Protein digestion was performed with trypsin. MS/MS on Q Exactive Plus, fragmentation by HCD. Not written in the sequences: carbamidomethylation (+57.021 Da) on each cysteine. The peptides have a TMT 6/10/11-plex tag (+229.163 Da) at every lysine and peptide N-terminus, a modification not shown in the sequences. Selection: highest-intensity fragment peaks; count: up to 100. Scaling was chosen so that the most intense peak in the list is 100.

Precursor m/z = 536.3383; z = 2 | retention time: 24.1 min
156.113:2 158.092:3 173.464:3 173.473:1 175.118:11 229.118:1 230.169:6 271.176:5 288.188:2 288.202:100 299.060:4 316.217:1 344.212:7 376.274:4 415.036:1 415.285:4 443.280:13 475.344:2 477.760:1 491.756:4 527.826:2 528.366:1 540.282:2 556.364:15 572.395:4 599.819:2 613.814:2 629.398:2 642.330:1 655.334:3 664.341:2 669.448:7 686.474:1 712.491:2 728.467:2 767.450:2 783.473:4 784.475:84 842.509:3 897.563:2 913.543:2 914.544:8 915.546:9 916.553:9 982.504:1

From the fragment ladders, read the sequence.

Precursor: m/z 536.3383; charge: 2+; neutral mass: 1070.662 Da.

y series, C-terminal end first, starting from the mass of water plus a proton (19.018):
y1 175.118: +156.100 = R
y2 288.202: +113.084 = L/I
y 629.398: +341.196 = residues left unassigned
y 728.467: +99.069 = V
MH+ minus the last y ion: 343.20 = N with the terminal +229.16

b-ion series, N-terminus onward, starting at 1.007 (a proton):
b1 344.212: +343.205 = N with the terminal +229.16
b2 443.280: +99.068 = V
b3 556.364: +113.084 = L/I
b4 669.448: +113.084 = L/I
b5 784.475: +115.027 = D
b6 897.563: +113.088 = L/I
From the last b ion to the whole peptide (MH+, less water): 156.10 = R

The spectrum is assigned to NVILDLR, calculated mass 1070.665 Da. The ladders do not distinguish L from I.

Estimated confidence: 0.99
Assigned peaks:
mz,ion
158.092,y1-NH3
175.118,y1
229.118,int. LD
230.169,tag ion
271.176,y2-NH3
288.202,y2
316.217,a1
344.212,b1
415.285,a2
443.280,b2
527.826,prec-NH3++
528.366,a3
556.364,b3
629.398,y5
669.448,b4
728.467,y6
767.450,b5-NH3
784.475,b5
897.563,b6